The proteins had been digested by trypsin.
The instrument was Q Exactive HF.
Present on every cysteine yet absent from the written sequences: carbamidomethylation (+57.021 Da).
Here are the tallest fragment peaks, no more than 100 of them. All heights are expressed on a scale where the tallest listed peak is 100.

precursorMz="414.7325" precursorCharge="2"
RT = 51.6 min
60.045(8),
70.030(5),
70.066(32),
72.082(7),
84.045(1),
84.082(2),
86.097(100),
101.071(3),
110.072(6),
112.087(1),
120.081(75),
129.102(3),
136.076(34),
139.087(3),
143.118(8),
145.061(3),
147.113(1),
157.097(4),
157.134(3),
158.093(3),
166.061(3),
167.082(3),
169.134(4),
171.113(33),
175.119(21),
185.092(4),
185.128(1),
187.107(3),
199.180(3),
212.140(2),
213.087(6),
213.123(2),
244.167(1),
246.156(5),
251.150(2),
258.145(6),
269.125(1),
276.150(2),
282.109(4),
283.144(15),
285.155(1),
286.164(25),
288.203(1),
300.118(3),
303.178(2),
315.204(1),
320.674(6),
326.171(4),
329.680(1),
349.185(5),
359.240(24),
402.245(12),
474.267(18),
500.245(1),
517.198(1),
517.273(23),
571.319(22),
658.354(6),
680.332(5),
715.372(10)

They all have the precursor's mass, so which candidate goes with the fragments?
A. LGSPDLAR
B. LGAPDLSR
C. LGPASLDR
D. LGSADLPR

The answer is A.

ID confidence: very strong
Peak identities: 86.097 = Imm-L/I, 171.113 = b2, 70.066 = Imm-P, 286.164 = y5++, 359.240 = y3, 571.319 = y5, 175.119 = y1, 474.267 = y4, 715.372 = y7, 60.045 = Imm-S, 143.118 = a2, 258.145 = b3, 320.674 = y6-H2O++, 658.354 = y6, 213.087 = int. PD, 349.185 = y7-H2O++, 246.156 = y2, 185.092 = int. SP, 282.109 = int. SPD-H2O, 326.171 = int. PDL, 157.097 = int. SP-CO, 158.093 = y1-NH3, 145.061 = int. GS, 157.134 = int. LA-CO, 300.118 = int. SPD, 167.082 = int. SP-H2O, 185.128 = int. LA, 112.087 = Imm-R-NH3, 329.680 = y6++